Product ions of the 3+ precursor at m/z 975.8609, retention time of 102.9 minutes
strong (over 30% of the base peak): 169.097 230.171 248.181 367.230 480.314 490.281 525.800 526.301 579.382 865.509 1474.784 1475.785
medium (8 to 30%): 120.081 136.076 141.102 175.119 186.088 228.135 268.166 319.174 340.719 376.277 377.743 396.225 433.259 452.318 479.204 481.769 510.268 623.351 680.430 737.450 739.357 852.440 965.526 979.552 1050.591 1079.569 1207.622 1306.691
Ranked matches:
1. (tmt)-HLVTGQNANSTVPAVQNLLFLC(cam)GSR [very high]
Chemical formula: C124[13C]4H210N37[15N]O38S
Calculated mass: 2924.5493 Da
Error: +3.9 ppm
Matched intensity: 92%
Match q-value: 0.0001
Organism: Mus musculus
Observed mass: 2924.561 Da
Annotated peaks: 120.081 (immonium F), 141.102 (PA-CO internal), 169.097 (PA internal), 175.119 (y(1)), 186.088 (GQ internal), 228.135 (VQ internal), 230.171 (intact tag), 268.166 (VPA internal), 319.174 (y(3)), 340.719 (b(4) 2+), 367.230 (b(1)), 396.225 (PAVQ internal), 433.259 (b(6) 2+), 452.318 (a(2)), 479.204 (y(4)), 480.314 (b(2)), 481.769 (b(7)-NH3 2+), 490.281 (b(7) 2+), 510.268 (PAVQN internal), 525.800 (b(8) 2+), 526.301 (b(8) 2+ M+1), 579.382 (b(3)), 623.351 (PAVQNL internal), 680.430 (b(4)), 737.450 (b(5)), 739.357 (y(6)), 852.440 (y(7)), 865.509 (b(6)), 965.526 (y(8)), 979.552 (b(7)), 1050.591 (b(8)), 1079.569 (y(9)), 1207.622 (y(10)), 1306.691 (y(11)), 1474.784 (y(13)), 1475.785 (y(13) M+1)

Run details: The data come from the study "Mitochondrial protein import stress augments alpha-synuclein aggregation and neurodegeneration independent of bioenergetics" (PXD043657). The sample under study is from Mus musculus. The sample: material: spinal cord, Triton X-100 insoluble fraction; extract: 0.5% Triton X-100 insoluble fraction. Protease for the digest: trypsin. Data acquired on Orbitrap Fusion Lumos.